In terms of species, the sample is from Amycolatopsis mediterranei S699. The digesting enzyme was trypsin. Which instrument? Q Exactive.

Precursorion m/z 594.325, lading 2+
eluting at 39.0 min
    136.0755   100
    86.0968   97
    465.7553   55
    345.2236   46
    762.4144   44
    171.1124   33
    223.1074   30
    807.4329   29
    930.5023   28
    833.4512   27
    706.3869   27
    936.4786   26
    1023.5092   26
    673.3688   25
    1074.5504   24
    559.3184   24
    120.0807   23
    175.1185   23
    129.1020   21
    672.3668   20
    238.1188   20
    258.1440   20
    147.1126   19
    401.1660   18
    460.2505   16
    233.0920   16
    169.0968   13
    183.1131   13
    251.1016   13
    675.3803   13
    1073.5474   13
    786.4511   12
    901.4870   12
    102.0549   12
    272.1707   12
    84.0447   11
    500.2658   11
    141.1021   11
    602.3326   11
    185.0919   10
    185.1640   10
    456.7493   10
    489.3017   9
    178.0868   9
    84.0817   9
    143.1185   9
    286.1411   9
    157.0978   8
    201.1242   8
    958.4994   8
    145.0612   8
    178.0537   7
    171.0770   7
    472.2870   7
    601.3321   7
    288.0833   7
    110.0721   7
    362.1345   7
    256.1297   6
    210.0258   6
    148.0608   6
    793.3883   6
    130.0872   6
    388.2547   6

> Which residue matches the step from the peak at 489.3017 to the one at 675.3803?
A residue mass of 186.0793, that of tryptophan (W), matches the observed gap of 186.0786.

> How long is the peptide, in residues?
12 residues long.

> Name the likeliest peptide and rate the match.
IGSPASWTAAVK
Assignment confidence: high, 99%

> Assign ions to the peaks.
y1 +K (147.1126), y4 +AAV (388.2547), y5 +T (489.3017), y6 +W (675.3803), y7 +S (762.4144), y8 +A (833.4512), y9 +P (930.5023), y9²⁺ (465.7553), y11 +GS (1074.5504), b2 +IG (171.1124), b3 +S (258.1440), y1-H2O (129.1020), y1-NH3 (130.0872), y9-H2O²⁺ (456.7493), y10-H2O²⁺ (500.2658), a2 (143.1185), internal-SPA-H2O (238.1188), internal-SPA (256.1297), imm(K-NH3) (84.0817), imm(L/I) (86.0968)
Apparently also in the isolation window: YSETFVDGIR [z=2] - y1 (175.1185), b2 (251.1016), y3 (345.2236), y4 (460.2505), y5 (559.3184), y6 (706.3869), y7 (807.4329), y8 (936.4786), y9 (1023.5092)